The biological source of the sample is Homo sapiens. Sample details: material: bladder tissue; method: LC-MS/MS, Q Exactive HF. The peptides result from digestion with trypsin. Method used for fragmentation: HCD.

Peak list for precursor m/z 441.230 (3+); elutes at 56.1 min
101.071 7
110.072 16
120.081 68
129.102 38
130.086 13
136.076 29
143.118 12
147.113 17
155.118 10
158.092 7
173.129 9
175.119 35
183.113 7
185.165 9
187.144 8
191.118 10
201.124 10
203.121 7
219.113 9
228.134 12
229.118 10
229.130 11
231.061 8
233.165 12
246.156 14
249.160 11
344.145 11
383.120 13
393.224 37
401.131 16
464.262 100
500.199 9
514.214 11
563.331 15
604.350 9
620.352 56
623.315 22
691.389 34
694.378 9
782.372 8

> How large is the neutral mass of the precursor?
In daltons, 1320.668, from (m/z − 1.00728) × 3.

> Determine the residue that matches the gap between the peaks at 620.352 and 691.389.
Observed difference: 71.037. Matching residue: alanine (A). Residue mass: 71.037.

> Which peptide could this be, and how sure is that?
{"IDDSTVAGVAFAR": "confident"}

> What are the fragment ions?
{"y(4)": 464.262, "immonium F": 120.081, "y(6)": 620.352, "y(3)": 393.224, "y(1)": 175.119, "y(7)": 691.389, "y(5)": 563.331, "y(2)": 246.156, "int VAG": 228.134, "b(3)": 344.145, "b(5)-H2O": 514.214, "y(2)-NH3": 229.130, "b(2)": 229.118, "int AF-CO": 191.118, "a(2)": 201.124, "int AF": 219.113, "int DD": 231.061, "y(1)-NH3": 158.092}

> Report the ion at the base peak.
mz=464.262; ion=y(4); description=the last 4 residues (AFAR), charge 1+

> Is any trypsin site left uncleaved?
Zero.

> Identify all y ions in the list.
y1, y2, y3, y4, y5, y6 and y7.

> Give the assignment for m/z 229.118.
The annotation at m/z 229.118 is b(2), which stands for the first 2 residues (ID), charge 1+.